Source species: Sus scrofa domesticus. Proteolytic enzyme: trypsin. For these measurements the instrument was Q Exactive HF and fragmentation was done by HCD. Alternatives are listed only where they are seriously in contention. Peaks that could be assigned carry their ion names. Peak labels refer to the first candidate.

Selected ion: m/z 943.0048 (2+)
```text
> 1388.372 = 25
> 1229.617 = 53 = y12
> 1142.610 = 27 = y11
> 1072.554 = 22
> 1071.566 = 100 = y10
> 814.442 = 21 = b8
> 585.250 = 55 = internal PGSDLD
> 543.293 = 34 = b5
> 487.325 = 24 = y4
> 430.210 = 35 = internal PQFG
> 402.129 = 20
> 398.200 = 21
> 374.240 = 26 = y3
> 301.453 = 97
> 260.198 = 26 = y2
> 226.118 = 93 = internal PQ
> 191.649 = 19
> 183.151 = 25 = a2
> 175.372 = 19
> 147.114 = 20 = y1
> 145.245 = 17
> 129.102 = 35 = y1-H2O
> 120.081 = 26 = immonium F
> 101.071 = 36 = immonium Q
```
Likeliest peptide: LPQFGISAPGSDLDINLK (confidence 90%)
Mods: none
Calculated monoisotopic mass: 1883.9993 Da
Matched intensity: 73%
Observed mass: 1883.995 Da